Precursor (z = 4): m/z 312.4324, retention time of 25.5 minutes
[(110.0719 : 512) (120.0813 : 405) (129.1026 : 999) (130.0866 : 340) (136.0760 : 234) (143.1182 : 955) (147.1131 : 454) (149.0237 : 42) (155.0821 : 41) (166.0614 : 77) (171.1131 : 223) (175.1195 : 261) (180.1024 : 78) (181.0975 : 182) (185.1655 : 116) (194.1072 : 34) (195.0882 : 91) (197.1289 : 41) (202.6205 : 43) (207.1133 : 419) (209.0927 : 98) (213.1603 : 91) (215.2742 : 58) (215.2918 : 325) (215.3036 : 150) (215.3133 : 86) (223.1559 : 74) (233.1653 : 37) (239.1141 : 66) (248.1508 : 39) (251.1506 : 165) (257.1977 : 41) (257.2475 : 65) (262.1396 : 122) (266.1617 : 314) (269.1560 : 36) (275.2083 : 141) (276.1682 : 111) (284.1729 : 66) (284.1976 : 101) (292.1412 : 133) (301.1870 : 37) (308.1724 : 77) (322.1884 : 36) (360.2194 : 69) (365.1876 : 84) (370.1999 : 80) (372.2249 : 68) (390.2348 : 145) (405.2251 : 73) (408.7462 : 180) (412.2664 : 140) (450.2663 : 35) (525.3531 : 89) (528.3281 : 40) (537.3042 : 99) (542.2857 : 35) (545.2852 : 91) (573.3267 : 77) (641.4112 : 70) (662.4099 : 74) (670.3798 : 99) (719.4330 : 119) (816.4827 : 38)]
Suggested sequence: IGIM(+15.99)PGHIHKK (confidence 0.99)
Modified residues: oxidation on M4
Error: -0.9 ppm
Explained intensity: 50%
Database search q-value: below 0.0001
Neutral mass: 1245.700 Da
Explained peaks: 110.0719 (immonium H), 129.1026 (y1-18), 130.0866 (y1-17), 143.1182 (a2), 147.1131 (y1), 171.1131 (b2), 257.1977 (y2-18), 275.2083 (y2), 284.1976 (b3), 292.1412 (PGH internal), 308.1724 (GHI internal), 360.2194 (y6(2+)), 405.2251 (PGHI internal), 408.7462 (y7(2+)), 412.2664 (y3), 525.3531 (y4), 542.2857 (PGHIH internal), 662.4099 (y5), 670.3798 (PGHIHK internal), 719.4330 (y6), 816.4827 (y7)

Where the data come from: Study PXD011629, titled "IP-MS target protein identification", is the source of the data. The sample: material: SDS-PAGE gel band of immunoprecipitate; treatment: immunoprecipitation with monoclonal antibody; extract: antibody pull-down, in-gel digest. Enzyme used for proteolysis: trypsin. Fragmentation used: HCD.